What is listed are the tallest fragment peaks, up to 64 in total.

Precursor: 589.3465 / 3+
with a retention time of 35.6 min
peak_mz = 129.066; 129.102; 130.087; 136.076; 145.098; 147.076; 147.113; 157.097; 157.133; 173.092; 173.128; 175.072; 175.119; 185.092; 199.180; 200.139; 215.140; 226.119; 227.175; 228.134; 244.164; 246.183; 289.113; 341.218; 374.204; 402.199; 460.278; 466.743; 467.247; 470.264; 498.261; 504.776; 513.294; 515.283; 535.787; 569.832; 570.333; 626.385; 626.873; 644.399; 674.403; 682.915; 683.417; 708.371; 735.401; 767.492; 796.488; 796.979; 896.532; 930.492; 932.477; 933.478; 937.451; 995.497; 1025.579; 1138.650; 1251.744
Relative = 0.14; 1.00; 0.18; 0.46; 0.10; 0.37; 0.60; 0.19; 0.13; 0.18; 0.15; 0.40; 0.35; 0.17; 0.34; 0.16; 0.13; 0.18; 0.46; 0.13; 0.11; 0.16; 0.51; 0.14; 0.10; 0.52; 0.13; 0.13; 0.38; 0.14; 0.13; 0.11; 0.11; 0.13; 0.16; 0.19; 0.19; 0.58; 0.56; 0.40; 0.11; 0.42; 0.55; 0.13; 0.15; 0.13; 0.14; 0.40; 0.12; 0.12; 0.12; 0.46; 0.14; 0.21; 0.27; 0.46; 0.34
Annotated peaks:
y1	147.11
y6	767.49
y7	896.53
y8	1025.58
y8(2+)	513.29
y9	1138.65
y9(2+)	569.83
y10	1251.74
y10(2+)	626.39
y11(2+)	682.92
y13(2+)	796.49
b2	175.07
b3	289.11
b4	402.20
b5	515.28
y1-H2O	129.10
y1-NH3	130.09
y8-NH3(2+)	504.78
y11-NH3(2+)	674.40
b5-NH3	498.26
a2	147.08
a4	374.20
int. NLI	341.22
y9(2+)+i	570.33
y11(2+)+i	683.42
Leading candidate: SSNLIILEEHLKNKK
Reliability: 99%
Other candidates: -
Bond coverage: 9 of 14 | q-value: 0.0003 | Source protein: Complement factor H (CFH, P08603) | Position in protein: 755-769 | Taxon: Homo sapiens | Residues the ladder does not order: H10-K14

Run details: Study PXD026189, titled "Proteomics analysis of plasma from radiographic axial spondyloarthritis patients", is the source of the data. Derived from Homo sapiens. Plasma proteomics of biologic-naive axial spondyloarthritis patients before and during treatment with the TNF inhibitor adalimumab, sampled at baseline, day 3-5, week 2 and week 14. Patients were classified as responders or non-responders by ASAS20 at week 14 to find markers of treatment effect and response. Conditions of this sample: material: depleted plasma; treatment: adalimumab; clinical group: axial spondyloarthritis, non-responder. Cleavage enzyme: trypsin. The mass spectrometer used for acquisition was Q Exactive HF.